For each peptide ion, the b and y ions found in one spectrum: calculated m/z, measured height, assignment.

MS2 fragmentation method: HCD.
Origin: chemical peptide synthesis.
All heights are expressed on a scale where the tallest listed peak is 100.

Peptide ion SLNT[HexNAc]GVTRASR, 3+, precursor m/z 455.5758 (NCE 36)
[175.119, 27] "y1"
[201.123, 26] "b2"
[262.151, 4] "y2"
[315.166, 4] "b3"
[333.188, 2] "y3"
[373.717, 6] "y7^2+"
[525.781, 28] "y8^2+"
[582.802, 100] "y9^2+"
[746.427, 5] "y7"

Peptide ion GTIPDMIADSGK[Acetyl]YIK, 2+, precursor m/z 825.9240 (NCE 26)
[147.113, 4] "y1"
[260.197, 2] "y2"
[272.160, 1] "b3"
[423.260, 4] "y3"
[615.281, 3] "b6"
[650.387, 3] "y5"
[690.347, 100] "y12^2+"
[728.365, 1] "b7"
[737.419, 10] "y6"
[746.889, 10] "y13^2+"
[852.446, 14] "y7"
[923.483, 39] "y8"
[1036.567, 16] "y9"
[1167.608, 8] "y10"
[1282.635, 7] "y11"
[1379.688, 35] "y12"

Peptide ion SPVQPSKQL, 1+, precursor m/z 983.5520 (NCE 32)
[185.092, 10] "b2"
[260.160, 6] "y2"
[284.160, 19] "b3"
[388.255, 12] "y3"
[412.219, 31] "b4"
[475.287, 4] "y4"
[572.340, 100] "y5"
[596.304, 6] "b6"
[700.399, 4] "y6"
[724.399, 10] "b7"
[852.457, 15] "b8"
[896.520, 6] "y8"

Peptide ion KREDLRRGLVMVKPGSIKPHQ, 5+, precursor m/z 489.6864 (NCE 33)
[147.076, 54] "y1"
[284.135, 7] "y2"
[285.203, 1] "b2"
[355.203, 2] "y6^2+"
[381.188, 15] "y3"
[383.714, 1] "y7^2+"
[408.583, 1] "b10^3+"
[414.246, 4] "b3"
[432.240, 12] "y8^2+"
[452.263, 6] "b11^3+"
[485.286, 11] "b12^3+"
[496.288, 3] "y9^2+"
[506.294, 2] "b8^2+"
[509.283, 5] "y4"
[527.984, 24] "b13^3+"
[529.273, 100] "b4"
[545.822, 2] "y10^2+"
[579.342, 3] "b15^3+"
[608.353, 4] "b16^3+"
[611.342, 2] "y11^2+"
[612.370, 1] "b10^2+"
[622.367, 1] "y5"
[646.047, 2] "b17^3+"
[660.876, 2] "y12^2+"
[677.890, 5] "b11^2+"
[709.399, 3] "y6"
[717.419, 7] "y13^2+"
[727.425, 4] "b12^2+"
[766.421, 5] "y7"
[791.472, 7] "b13^2+"
[863.473, 3] "y8"

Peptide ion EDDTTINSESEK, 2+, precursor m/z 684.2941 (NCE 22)
[147.113, 5] "y1"
[245.077, 10] "b2"
[276.155, 4] "y2"
[360.104, 7] "b3"
[363.187, 15] "y3"
[454.222, 1] "y8^2+"
[461.151, 12] "b4"
[492.230, 7] "y4"
[504.746, 4] "y9^2+"
[579.262, 25] "y5"
[675.283, 45] "b6"
[693.305, 100] "y6"
[806.389, 48] "y7"
[907.437, 41] "y8"
[1008.484, 11] "y9"
[1123.511, 14] "y10"

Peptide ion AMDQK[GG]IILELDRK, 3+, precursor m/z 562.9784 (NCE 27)
[147.113, 15] "y1"
[203.085, 16] "b2"
[303.214, 10] "y2"
[387.229, 8] "y6^2+"
[418.241, 8] "y3"
[443.771, 9] "y7^2+"
[531.325, 24] "y4"
[621.382, 15] "y9^2+"
[660.367, 31] "y5"
[685.412, 15] "y10^2+"
[688.308, 9] "b5"
[742.925, 100] "y11^2+"
[773.452, 55] "y6"
[801.392, 28] "b6"
[808.445, 14] "y12^2+"
[886.536, 14] "y7"
[914.476, 16] "b7"
[1156.603, 6] "b9"

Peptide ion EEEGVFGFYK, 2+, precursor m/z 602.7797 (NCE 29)
[147.113, 6] "y1"
[259.092, 14] "b2"
[310.176, 23] "y2"
[457.245, 9] "y3"
[514.266, 52] "y4"
[661.334, 100] "y5"
[760.403, 15] "y6"
[817.424, 56] "y7"
[946.467, 40] "y8"

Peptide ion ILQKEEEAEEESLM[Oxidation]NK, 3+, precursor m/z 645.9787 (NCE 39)
[147.113, 37] "y1"
[227.175, 40] "b2"
[261.156, 81] "y2"
[304.657, 3] "y5^2+"
[355.234, 18] "b3"
[369.179, 21] "y6^2+"
[408.191, 100] "y3"
[483.329, 3] "b4"
[498.221, 19] "y8^2+"
[521.275, 28] "y4"
[608.307, 62] "y5"
[612.372, 11] "b5"
[737.350, 36] "y6"
[741.414, 17] "b6"
[791.351, 4] "y13^2+"
[838.390, 3] "b14^2+"
[866.392, 23] "y7"
[870.457, 18] "b7"
[941.494, 16] "b8"
[995.435, 8] "y8"
[1066.472, 6] "y9"
[1070.536, 6] "b9"
[1195.515, 3] "y10"
[1324.557, 7] "y11"

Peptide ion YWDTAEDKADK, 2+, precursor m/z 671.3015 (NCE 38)
[147.113, 18] "y1"
[262.140, 22] "y2"
[333.177, 35] "y3"
[350.150, 36] "b2"
[439.217, 2] "y8^2+"
[461.272, 50] "y4"
[465.177, 14] "b3"
[576.299, 37] "y5"
[705.341, 26] "y6"
[776.378, 34] "y7"
[877.426, 53] "y8"
[992.453, 100] "y9"
[1178.532, 15] "y10"

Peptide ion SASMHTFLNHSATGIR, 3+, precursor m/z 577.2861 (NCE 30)
[159.076, 24] "b2"
[175.119, 14] "y1"
[246.108, 29] "b3"
[345.224, 5] "y3"
[371.204, 31] "y7^2+"
[428.225, 12] "y8^2+"
[446.272, 12] "y4"
[484.767, 2] "y9^2+"
[514.208, 10] "b5"
[517.309, 50] "y5"
[558.301, 12] "y10^2+"
[563.759, 14] "b10^2+"
[604.341, 100] "y6"
[607.275, 14] "b11^2+"
[608.825, 33] "y11^2+"
[615.255, 5] "b6"
[677.355, 55] "y12^2+"
[721.828, 14] "b14^2+"
[741.400, 19] "y7"
[742.875, 12] "y13^2+"
[762.324, 40] "b7"
[778.370, 17] "b15^2+"
[786.391, 38] "y14^2+"
[855.443, 14] "y8"
[875.408, 12] "b8"
[989.451, 38] "b9"
[1115.596, 12] "y10"
[1216.643, 7] "y11"

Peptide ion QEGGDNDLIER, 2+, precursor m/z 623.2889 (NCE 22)
[175.119, 33] "y1"
[258.108, 43] "b2"
[304.162, 100] "y2"
[315.130, 4] "b3"
[372.151, 2] "b4"
[417.246, 68] "y3"
[437.717, 1] "y7^2+"
[466.228, 6] "y8^2+"
[487.178, 3] "b5"
[494.738, 40] "y9^2+"
[530.330, 39] "y4"
[559.260, 6] "y10^2+"
[645.357, 32] "y5"
[716.248, 1] "b7"
[759.400, 42] "y6"
[874.427, 18] "y7"
[931.448, 13] "y8"
[988.469, 82] "y9"
[1117.512, 7] "y10"

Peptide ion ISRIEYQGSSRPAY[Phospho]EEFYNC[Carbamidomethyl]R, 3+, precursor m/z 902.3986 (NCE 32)
[175.119, 11] "y1"
[201.123, 4] "b2"
[335.150, 14] "y2"
[357.224, 16] "b3"
[449.193, 6] "y3"
[470.309, 4] "b4"
[599.351, 19] "b5"
[612.256, 10] "y4"
[639.333, 100] "b11^2+"
[714.768, 28] "y10^2+"
[723.378, 6] "b13^2+"
[759.324, 22] "y5"
[792.819, 6] "y11^2+"
[836.335, 11] "y12^2+"
[844.893, 8] "b14^2+"
[888.367, 19] "y6"
[908.361, 16] "y14^2+"
[909.415, 14] "b15^2+"
[973.936, 36] "b16^2+"
[1017.409, 12] "y7"
[1034.526, 9] "b9"
[1047.470, 26] "b17^2+"
[1053.922, 29] "y16^2+"
[1118.444, 12] "y17^2+"
[1129.002, 15] "b18^2+"
[1174.986, 24] "y18^2+"
[1186.023, 12] "b19^2+"
[1428.529, 36] "y10"

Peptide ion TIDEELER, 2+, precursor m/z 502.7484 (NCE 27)
[175.119, 2] "y1"
[215.139, 17] "b2"
[304.162, 1] "y2"
[330.166, 3] "b3"
[417.246, 3] "y3"
[452.225, 2] "y7^2+"
[546.288, 5] "y4"
[675.331, 11] "y5"
[790.358, 100] "y6"
[903.442, 3] "y7"